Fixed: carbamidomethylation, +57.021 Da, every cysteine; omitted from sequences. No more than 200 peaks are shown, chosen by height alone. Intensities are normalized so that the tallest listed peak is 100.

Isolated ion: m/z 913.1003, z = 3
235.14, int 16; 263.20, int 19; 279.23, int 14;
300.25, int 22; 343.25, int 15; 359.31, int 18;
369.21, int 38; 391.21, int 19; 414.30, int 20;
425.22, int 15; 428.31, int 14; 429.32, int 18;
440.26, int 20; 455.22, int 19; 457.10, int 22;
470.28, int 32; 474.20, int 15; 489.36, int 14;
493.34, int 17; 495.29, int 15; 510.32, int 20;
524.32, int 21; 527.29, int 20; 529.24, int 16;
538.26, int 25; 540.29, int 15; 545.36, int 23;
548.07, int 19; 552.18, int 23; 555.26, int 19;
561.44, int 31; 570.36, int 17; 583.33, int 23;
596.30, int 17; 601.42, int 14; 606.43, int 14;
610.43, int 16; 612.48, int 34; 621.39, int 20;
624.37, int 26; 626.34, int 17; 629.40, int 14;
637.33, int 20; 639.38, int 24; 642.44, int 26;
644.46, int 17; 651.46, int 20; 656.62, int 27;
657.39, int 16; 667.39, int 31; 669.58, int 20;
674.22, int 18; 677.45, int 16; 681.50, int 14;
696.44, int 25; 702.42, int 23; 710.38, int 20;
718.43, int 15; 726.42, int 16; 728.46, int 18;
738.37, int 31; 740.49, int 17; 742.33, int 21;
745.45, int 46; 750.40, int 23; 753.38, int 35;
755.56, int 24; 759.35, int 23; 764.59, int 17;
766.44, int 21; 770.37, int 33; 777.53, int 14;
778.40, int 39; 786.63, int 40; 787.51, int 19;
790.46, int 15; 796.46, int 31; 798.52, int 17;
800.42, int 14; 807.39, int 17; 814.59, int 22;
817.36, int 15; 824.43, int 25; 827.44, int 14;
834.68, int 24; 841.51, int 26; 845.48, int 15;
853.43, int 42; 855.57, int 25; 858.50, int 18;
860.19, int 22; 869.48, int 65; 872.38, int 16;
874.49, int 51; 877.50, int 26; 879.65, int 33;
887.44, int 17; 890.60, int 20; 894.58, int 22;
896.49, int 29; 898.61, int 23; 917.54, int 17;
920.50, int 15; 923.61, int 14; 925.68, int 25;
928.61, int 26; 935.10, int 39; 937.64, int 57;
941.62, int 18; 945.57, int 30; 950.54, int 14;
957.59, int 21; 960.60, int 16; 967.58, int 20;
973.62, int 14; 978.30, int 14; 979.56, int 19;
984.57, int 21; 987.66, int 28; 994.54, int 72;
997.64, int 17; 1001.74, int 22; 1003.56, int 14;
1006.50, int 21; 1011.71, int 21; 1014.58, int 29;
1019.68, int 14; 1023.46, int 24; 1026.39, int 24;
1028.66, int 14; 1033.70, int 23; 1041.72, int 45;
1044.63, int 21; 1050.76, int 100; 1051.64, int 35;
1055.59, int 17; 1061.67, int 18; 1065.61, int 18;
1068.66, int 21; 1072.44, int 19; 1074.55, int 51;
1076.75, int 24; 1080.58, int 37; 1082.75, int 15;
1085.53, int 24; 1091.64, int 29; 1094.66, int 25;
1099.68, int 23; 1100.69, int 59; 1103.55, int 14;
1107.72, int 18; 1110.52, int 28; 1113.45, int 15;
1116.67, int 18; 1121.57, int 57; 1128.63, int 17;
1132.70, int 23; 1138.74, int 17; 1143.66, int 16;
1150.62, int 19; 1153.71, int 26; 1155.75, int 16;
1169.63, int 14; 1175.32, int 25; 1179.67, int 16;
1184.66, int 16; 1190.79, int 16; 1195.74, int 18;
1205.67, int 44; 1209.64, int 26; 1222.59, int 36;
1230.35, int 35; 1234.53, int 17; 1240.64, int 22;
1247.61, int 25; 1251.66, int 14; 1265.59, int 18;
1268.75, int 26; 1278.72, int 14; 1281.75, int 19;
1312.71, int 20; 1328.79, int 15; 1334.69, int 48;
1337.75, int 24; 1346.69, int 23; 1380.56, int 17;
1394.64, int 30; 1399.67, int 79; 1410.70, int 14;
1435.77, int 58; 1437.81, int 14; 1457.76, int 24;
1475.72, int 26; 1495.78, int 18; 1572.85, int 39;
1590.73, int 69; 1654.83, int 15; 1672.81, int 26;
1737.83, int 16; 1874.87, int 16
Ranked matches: {"IDALNDAGVPVGDTPEEVADHVEDFL": 0.99}
Chemical formula: C119H181N29O45
Cleavages seen: 14 of 25
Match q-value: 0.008
Precursor neutral mass: 2736.279 Da
Assignments:
- y12, 1399.67
- b9, 869.48
- b15, 1435.77
- y7, 874.49
- y17 2+, 935.10
- b24 2+, 1230.35
- b8-NH3, 753.38
- b8, 770.37
- y8, 945.57
- b6, 642.44
- y15, 1672.81
- b6-H2O, 624.37
- y6, 759.35
- b3, 300.25
- y18 2+, 984.57
- y9, 1044.63
- y25 2+, 1312.71
- b5, 527.29
- b11, 1065.61
- b15 2+, 718.43
- y2, 279.23

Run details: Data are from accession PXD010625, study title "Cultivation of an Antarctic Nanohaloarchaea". Cell pellet bead-beaten in RIPA buffer; proteins separated on 3-8% Tris-acetate gel, silver-stained, sliced by size range, reduced, alkylated, trypsin-digested in gel; nanoLC-MS/MS on Orbitrap Fusion Lumos. The sample: run type: fraction series; organism: Candidatus Nanohaloarchaeum antarcticus with Halorubrum lacusprofundi (enrichment co-culture); material: cells (whole cell protein extract); extract: SDS-PAGE gel slice, in-gel trypsin digest; fraction: gel slice below 52 kDa. Protease: trypsin. MS/MS acquired on Orbitrap Fusion Lumos. Expect fragment mass errors of up to 0.5 m/z.